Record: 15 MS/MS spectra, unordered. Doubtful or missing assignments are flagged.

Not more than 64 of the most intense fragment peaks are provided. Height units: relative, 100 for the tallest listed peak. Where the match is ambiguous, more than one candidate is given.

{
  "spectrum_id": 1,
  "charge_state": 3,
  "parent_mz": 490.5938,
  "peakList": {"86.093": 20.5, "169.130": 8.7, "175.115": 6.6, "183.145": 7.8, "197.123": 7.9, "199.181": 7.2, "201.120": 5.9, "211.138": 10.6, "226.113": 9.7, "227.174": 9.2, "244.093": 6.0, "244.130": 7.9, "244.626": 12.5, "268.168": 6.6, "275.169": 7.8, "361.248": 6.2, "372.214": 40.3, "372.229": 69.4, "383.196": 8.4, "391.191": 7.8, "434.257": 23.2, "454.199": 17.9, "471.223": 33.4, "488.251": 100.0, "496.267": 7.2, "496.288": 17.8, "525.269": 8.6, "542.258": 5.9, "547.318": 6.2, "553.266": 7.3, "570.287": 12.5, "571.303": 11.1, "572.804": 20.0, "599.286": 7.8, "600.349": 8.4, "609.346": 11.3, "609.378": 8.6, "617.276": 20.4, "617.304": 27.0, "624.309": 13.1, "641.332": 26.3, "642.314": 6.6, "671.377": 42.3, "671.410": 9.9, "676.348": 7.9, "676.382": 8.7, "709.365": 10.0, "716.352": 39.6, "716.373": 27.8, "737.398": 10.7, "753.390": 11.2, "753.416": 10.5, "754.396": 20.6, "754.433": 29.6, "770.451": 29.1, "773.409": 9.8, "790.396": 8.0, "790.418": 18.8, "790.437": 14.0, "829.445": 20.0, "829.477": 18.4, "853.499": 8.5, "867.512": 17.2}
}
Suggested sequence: VGAENVAIVEPSER (highly likely)
Fragment ions:
mz,ion
244.626,y4 2+
391.191,y3
454.199,b5-NH3
471.223,b5
488.251,y4
553.266,b6-NH3
570.287,b6
599.286,y5-H2O
624.309,b7-NH3
641.332,b7
716.352,y6
754.396,b8
829.445,y7

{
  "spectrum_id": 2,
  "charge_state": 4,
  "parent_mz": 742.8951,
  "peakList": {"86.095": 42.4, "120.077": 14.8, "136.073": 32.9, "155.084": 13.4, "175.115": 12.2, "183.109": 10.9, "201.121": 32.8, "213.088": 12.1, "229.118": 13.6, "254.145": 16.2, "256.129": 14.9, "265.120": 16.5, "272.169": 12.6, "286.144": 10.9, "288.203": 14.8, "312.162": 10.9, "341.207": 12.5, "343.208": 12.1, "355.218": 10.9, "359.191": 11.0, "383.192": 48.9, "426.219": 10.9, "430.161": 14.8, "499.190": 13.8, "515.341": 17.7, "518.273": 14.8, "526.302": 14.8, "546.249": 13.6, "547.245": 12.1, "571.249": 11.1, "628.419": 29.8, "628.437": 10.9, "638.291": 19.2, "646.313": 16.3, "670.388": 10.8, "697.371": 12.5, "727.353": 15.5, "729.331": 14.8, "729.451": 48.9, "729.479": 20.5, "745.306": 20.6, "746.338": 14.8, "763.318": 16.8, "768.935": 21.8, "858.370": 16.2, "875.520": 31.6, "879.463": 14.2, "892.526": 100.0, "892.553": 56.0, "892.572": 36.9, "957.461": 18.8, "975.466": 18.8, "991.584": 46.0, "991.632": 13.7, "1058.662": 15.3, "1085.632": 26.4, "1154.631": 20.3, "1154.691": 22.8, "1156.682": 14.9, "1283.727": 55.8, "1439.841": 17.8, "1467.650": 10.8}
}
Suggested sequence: EVTSDSGSIVVSGLTPGVEYVYTIQVLR (highly likely)
Fragment ions:
mz,ion
86.095,immonium L/I
136.073,immonium Y
201.121,a2
229.118,b2
256.129,internal TPG
288.203,y2
359.191,internal SGLT
383.192,internal PGVE
628.419,y5
729.451,y6
745.306,b8-H2O
763.318,b8
768.935,y13 2+
858.370,b9-H2O
892.526,y7
957.461,b10-H2O
975.466,b10
991.584,y8

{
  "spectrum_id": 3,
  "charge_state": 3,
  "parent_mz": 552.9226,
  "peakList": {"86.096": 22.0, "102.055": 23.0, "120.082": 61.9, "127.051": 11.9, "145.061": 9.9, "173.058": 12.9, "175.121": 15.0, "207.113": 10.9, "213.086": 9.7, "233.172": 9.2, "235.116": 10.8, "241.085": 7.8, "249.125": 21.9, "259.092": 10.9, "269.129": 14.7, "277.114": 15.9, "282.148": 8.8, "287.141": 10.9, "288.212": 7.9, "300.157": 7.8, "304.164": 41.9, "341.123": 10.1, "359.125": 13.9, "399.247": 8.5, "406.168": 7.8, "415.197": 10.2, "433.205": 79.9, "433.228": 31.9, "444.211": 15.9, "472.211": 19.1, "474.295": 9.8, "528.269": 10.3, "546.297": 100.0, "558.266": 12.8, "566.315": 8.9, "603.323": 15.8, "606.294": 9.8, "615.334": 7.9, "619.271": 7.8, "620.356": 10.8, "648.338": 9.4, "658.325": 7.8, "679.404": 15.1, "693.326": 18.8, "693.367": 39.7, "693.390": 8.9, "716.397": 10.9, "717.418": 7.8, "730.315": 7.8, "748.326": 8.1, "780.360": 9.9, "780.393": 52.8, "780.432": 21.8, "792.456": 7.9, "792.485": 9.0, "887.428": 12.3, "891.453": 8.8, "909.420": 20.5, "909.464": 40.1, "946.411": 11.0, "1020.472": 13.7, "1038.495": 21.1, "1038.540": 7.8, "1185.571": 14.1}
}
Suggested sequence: GDEGIFEESFIEER (almost certain)
Fragment ions:
mz,ion
86.096,immonium L/I
102.055,immonium E
120.082,immonium F
145.061,a2
173.058,b2
175.121,y1
282.148,internal EGI-H2O
287.141,y2-NH3
300.157,internal EGI
304.164,y2
359.125,b4
406.168,internal FEE
415.197,y3-H2O
433.205,y3
444.211,a5
472.211,b5
528.269,y4-H2O
546.297,y4
619.271,b6
693.367,y5
730.315,b7-H2O
748.326,b7
780.393,y6
909.420,y7
1020.472,y8-H2O
1038.495,y8
1185.571,y9

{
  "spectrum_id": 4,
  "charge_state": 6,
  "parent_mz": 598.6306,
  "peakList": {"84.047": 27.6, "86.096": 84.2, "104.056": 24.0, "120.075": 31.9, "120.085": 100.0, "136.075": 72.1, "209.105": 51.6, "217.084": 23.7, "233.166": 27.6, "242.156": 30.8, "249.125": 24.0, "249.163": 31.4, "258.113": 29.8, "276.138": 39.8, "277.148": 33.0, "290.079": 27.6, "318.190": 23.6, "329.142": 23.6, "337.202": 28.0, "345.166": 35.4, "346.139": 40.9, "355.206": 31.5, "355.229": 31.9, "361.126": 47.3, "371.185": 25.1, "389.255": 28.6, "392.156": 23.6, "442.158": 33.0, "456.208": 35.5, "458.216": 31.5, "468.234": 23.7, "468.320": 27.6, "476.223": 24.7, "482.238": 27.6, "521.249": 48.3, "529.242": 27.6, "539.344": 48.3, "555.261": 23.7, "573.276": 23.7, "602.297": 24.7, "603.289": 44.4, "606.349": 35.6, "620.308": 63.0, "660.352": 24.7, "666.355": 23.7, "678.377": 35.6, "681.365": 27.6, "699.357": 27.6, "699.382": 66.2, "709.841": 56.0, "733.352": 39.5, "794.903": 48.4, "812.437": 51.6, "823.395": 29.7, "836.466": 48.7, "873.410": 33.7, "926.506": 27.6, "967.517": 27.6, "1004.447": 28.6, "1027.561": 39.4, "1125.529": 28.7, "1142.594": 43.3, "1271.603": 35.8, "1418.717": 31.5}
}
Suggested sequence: FQSSAVMALQEAC(cam)EAYLVGLFEDTNLC(cam)AIHAK (highly likely)
Fragment ions:
mz,ion
86.096,immonium L/I
104.056,immonium M
136.075,immonium Y
276.138,b2
346.139,b3-NH3
355.206,y3
602.297,b6-H2O
603.289,b6-NH3
620.308,b6
699.357,y6
709.841,y12 2+
794.903,y14 2+
812.437,y7
1125.529,y10-NH3
1271.603,y11

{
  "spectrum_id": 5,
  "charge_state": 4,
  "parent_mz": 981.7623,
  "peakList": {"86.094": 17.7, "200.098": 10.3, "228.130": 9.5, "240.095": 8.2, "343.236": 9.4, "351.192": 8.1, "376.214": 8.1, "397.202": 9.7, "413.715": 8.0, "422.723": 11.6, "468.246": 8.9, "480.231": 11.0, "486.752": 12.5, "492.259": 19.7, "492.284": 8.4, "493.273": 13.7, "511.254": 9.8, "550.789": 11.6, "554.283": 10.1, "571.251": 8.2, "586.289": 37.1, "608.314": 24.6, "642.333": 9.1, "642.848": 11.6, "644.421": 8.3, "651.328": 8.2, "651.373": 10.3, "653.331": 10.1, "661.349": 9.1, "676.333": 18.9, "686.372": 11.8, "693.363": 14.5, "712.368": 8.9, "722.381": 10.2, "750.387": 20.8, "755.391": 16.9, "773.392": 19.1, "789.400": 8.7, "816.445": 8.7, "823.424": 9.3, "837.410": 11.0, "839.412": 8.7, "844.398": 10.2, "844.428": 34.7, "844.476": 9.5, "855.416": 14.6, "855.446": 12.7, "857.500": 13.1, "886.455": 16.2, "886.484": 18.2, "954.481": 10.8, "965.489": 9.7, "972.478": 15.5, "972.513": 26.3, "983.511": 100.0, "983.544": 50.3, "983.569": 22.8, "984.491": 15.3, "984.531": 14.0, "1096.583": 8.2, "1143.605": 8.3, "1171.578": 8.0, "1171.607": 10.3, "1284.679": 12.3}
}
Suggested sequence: LAREKSQDGGELTSPALGLASHQVPPSPLVSANGPGEEK (about even)
Fragment ions:
mz,ion
86.094,immonium L/I
550.789,y11 2+
586.289,b11 2+
642.848,b12 2+
693.363,b13 2+
789.400,y16 2+
844.428,y17-H2O 2+
965.489,y19 2+
1171.578,b11
1284.679,b12

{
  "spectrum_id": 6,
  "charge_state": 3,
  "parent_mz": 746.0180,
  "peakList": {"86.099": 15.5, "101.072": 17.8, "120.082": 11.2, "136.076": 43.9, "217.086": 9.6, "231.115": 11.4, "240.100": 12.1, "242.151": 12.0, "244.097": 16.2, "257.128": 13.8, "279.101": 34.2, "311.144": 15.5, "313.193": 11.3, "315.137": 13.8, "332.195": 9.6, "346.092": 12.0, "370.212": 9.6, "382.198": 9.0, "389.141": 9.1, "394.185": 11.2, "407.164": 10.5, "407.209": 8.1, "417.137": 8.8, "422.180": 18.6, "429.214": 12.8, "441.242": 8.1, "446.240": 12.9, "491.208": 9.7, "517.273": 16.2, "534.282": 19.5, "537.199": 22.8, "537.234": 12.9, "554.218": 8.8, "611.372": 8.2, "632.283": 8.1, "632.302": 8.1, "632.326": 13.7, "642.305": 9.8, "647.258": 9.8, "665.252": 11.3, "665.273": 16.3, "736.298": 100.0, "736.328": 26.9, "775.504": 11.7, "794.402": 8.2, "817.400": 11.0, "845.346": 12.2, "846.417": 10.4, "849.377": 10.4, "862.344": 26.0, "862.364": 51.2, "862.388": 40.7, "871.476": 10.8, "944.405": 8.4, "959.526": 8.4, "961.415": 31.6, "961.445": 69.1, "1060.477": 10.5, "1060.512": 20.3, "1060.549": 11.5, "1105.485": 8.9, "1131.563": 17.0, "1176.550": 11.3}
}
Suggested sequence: (pyro)-QFYDQALQQAVVDDDANNAK (almost certain)
Fragment ions:
mz,ion
86.099,immonium L/I
101.072,immonium Q
120.082,immonium F
136.076,immonium Y
231.115,a2
332.195,y3
429.214,y4-NH3
441.242,internal QALQ
446.240,y4
517.273,y5
537.199,b4
632.302,y6
647.258,b5-H2O
665.252,b5
736.298,b6
849.377,b7
862.344,y8
944.405,y9-NH3
961.415,y9
1060.477,y10
1105.485,b9
1176.550,b10

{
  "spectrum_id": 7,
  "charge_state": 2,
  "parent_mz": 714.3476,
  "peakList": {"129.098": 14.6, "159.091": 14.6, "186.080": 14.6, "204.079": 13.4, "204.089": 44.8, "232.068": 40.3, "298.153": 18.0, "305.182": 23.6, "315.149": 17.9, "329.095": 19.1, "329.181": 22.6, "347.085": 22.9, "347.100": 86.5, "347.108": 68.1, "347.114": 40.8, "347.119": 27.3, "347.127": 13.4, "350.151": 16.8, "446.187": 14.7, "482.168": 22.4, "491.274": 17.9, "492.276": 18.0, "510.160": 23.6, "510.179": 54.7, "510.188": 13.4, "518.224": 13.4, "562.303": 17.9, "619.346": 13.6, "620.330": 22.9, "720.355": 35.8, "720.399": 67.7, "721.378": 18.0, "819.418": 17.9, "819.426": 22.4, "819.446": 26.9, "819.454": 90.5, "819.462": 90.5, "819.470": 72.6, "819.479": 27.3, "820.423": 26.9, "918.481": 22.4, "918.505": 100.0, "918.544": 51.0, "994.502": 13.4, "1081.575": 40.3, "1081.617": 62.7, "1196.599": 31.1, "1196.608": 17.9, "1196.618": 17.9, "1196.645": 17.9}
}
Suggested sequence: C(cam)ADYVVTGAWSAK (almost certain)
Fragment ions:
mz,ion
159.091,immonium W
204.079,a2
305.182,y3
329.095,b3-H2O
329.181,internal VTGA
347.100,b3
482.168,a4
510.160,b4
562.303,y5
720.355,y7
819.426,y8
918.505,y9
1081.575,y10
1196.599,y11

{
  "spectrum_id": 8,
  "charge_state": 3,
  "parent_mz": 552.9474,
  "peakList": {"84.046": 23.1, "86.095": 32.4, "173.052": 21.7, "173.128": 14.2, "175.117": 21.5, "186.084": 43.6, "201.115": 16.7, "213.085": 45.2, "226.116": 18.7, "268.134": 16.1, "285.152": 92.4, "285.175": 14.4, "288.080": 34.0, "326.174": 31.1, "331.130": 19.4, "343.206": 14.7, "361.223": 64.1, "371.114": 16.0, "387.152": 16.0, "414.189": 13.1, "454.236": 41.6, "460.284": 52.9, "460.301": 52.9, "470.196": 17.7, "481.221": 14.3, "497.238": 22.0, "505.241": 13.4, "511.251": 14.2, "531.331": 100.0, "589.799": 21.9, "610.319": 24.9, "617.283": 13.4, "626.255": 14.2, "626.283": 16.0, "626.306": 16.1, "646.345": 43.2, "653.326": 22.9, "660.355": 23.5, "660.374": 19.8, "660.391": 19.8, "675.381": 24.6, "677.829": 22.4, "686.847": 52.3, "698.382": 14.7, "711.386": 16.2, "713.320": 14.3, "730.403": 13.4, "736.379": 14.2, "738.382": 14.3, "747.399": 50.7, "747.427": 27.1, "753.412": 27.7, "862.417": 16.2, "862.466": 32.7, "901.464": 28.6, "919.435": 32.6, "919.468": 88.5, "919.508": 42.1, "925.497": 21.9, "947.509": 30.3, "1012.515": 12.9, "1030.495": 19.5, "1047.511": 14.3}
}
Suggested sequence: NAVPDIQGDSEAVSVR (almost certain)
Fragment ions:
mz,ion
84.046,immonium E-H2O
86.095,immonium L/I
175.117,y1
186.084,b2
213.085,internal PD
268.134,b3-NH3
285.152,b3
326.174,internal PDI
343.206,y3-H2O
361.223,y3
460.284,y4
497.238,b5
511.251,internal PDIQG
531.331,y5
610.319,b6
626.283,internal PDIQGD
660.374,y6
677.829,y13-H2O 2+
686.847,y13 2+
736.379,y14 2+
738.382,b7
747.399,y7
862.417,y8
919.435,y9
1030.495,y10-NH3
1047.511,y10

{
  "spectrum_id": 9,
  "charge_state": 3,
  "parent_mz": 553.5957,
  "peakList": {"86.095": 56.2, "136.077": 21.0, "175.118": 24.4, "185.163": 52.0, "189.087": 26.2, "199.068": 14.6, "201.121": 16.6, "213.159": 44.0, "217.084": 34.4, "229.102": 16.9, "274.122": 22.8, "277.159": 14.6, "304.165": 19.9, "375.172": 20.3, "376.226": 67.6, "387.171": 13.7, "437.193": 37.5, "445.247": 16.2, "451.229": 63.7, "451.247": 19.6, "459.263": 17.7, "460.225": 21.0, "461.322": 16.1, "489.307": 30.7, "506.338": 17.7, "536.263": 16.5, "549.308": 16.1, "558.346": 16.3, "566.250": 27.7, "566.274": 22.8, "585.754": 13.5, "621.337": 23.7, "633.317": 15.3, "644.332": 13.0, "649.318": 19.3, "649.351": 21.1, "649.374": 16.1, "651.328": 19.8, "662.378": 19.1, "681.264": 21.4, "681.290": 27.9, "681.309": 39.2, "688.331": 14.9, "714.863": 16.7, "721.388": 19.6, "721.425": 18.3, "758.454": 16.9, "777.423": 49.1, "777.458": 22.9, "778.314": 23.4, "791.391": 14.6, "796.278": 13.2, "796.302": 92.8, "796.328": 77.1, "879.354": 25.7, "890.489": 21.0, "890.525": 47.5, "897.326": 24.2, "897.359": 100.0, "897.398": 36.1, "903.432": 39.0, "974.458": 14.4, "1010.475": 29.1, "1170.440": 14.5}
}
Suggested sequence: IVYLC(cam)ITDDDFER (almost certain)
Fragment ions:
mz,ion
86.095,immonium L/I
136.077,immonium Y
175.118,y1
185.163,a2
213.159,b2
304.165,y2
375.172,internal C(cam)IT
376.226,b3
451.229,y3
489.307,b4
566.250,y4
681.290,y5
778.314,y6-H2O
796.302,y6
879.354,y7-H2O
897.359,y7

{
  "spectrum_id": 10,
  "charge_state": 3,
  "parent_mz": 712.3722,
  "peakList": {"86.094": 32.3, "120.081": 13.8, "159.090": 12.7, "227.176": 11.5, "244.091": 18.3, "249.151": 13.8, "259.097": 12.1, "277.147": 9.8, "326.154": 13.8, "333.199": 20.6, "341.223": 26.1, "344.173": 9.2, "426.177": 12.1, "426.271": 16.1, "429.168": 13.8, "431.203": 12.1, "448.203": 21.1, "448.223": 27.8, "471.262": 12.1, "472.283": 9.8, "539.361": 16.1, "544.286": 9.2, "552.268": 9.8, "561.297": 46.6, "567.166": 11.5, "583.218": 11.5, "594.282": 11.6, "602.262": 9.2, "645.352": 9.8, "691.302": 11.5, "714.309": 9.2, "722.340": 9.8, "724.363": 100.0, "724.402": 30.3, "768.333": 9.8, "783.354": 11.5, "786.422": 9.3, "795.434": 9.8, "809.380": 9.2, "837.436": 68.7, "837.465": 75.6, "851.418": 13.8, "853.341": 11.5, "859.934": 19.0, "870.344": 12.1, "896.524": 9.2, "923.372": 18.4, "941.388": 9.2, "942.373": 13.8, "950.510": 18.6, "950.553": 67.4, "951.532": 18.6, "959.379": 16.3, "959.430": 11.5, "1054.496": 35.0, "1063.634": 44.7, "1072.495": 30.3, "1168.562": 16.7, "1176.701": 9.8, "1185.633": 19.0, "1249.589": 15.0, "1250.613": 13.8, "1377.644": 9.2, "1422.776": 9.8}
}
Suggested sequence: DQANDGLSSALLILYLDSAR (highly likely)
Fragment ions:
mz,ion
86.094,immonium L/I
244.091,b2
429.168,b4
448.223,y4
561.297,y5
583.218,b6-H2O
714.309,b7
724.363,y6
837.436,y7
870.344,b9-H2O
941.388,b10-H2O
942.373,b10-NH3
1054.496,b11-H2O
1063.634,y9
1072.495,b11
1168.562,b12-NH3
1176.701,y10

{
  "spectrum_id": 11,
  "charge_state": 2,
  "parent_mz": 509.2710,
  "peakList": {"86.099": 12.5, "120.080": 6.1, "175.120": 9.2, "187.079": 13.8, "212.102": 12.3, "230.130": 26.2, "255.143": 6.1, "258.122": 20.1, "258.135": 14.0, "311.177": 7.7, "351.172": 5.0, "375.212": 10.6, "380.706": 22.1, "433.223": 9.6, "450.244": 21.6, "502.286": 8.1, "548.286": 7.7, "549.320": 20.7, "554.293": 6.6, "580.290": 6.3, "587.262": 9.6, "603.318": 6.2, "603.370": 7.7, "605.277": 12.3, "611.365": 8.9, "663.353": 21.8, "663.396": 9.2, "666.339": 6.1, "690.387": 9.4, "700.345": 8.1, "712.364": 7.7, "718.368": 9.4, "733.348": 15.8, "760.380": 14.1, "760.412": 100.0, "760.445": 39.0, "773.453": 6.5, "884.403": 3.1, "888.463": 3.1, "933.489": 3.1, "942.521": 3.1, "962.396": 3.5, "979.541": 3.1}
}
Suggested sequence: AWPNVFQR (almost certain)
Fragment ions:
mz,ion
120.080,immonium F
175.120,y1
212.102,internal PN
230.130,a2
258.122,b2
380.706,y6 2+
433.223,y3-NH3
450.244,y3
549.320,y4
663.353,y5
760.412,y6

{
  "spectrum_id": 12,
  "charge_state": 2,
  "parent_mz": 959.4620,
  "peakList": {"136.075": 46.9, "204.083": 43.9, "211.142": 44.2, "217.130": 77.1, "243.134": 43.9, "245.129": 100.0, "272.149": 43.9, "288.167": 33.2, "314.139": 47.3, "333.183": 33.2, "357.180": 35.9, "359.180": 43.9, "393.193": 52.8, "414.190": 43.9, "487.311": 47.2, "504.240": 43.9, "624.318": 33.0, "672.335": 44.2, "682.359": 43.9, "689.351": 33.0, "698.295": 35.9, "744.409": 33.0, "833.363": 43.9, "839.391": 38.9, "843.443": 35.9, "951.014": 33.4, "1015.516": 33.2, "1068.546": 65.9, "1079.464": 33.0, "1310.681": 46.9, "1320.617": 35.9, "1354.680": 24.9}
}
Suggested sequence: FPFSENQIC(cam)LTFTWK (highly likely)
Fragment ions:
mz,ion
217.130,a2
245.129,b2
682.359,y5
833.363,b7-NH3
1068.546,y8
1310.681,y10
1320.617,b11-NH3

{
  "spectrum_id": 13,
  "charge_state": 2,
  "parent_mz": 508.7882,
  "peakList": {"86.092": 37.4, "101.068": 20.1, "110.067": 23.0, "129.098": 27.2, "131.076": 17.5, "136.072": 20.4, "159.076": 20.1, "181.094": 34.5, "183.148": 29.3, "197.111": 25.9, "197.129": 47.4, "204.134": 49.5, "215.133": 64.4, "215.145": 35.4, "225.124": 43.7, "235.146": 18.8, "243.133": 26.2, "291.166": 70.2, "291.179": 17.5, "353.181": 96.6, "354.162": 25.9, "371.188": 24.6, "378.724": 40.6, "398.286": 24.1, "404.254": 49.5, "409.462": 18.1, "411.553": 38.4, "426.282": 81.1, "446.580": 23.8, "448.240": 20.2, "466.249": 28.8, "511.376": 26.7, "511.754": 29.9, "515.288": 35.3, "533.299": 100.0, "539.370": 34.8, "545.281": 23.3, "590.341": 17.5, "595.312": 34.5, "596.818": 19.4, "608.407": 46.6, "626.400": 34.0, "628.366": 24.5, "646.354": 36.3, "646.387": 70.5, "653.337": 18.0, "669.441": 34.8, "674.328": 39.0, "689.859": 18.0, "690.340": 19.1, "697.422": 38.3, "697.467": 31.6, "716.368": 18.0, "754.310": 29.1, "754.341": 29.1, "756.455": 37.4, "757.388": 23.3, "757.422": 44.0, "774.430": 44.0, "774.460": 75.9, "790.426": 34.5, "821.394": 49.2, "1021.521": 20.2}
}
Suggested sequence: EIQLEISGK (almost certain)
Fragment ions:
mz,ion
204.134,y2
225.124,b2-H2O
243.133,b2
291.166,y3
353.181,b3-H2O
354.162,b3-NH3
371.188,b3
404.254,y4
515.288,y5-H2O
533.299,y5
595.312,b5-H2O
628.366,y6-H2O
646.387,y6
757.422,y7-NH3
774.430,y7

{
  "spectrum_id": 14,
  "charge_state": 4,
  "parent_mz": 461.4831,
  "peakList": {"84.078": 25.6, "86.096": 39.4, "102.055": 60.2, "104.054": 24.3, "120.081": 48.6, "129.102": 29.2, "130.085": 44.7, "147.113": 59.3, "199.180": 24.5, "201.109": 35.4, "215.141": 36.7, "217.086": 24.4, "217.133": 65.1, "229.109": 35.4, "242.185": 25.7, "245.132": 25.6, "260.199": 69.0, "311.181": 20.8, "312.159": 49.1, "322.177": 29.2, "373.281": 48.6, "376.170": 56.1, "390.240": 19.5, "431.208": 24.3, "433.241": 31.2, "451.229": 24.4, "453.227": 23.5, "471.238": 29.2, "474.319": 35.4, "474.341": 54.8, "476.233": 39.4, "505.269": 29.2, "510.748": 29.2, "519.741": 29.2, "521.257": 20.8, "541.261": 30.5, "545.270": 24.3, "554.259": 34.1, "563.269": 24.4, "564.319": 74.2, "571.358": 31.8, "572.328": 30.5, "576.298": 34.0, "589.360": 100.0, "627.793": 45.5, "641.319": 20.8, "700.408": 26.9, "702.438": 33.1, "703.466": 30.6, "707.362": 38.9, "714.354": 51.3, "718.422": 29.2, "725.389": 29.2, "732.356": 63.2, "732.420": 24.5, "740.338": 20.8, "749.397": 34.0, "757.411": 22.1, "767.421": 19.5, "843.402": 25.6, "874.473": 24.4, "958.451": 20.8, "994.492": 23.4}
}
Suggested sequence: MPFPVNHGASSEDTLLK (almost certain)
Fragment ions:
mz,ion
86.096,immonium L/I
102.055,immonium E
104.054,immonium M
120.081,immonium F
129.102,y1-H2O
130.085,y1-NH3
147.113,y1
201.109,a2
260.199,y2
373.281,y3
376.170,b3
474.341,y4
476.233,b9 2+
510.748,b10-H2O 2+
519.741,b10 2+
554.259,b11-H2O 2+
563.269,b11 2+
571.358,y5-H2O
572.328,y5-NH3
589.360,y5
627.793,b12 2+
725.389,y14-H2O 2+
874.473,y8-H2O

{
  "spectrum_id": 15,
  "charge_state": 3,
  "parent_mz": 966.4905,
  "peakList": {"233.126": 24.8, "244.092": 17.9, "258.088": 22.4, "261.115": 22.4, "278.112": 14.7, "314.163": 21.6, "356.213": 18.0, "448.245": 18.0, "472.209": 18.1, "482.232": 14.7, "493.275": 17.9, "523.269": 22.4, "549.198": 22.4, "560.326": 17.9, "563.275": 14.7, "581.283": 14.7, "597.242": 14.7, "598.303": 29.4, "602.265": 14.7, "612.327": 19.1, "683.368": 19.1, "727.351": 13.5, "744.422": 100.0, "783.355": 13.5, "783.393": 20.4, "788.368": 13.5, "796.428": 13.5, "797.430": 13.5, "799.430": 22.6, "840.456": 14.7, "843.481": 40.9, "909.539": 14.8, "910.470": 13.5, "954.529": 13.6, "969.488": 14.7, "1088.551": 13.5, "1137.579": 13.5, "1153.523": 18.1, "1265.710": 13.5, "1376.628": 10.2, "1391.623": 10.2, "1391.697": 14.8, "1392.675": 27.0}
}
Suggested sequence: DQPSILEQQILQLC(cam)C(cam)DIVPC(cam)LQVK (highly likely)
Fragment ions:
mz,ion
244.092,b2
598.303,internal PC(cam)LQV
744.422,y6
783.393,b7
843.481,y7
1391.623,y11
1391.697,y23 2+

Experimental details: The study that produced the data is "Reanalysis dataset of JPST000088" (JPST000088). Sample source (organism): Homo sapiens. Raw data were re-searched with three search engines and a combined score under target-decoy FDR control. Runs are repeated analyses of the same fibroblast line, with no experimental groups. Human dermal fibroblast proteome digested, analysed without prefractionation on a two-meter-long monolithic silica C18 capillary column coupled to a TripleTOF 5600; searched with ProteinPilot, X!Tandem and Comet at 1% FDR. Cleavage enzyme: trypsin. Which instrument? TripleTOF 5600.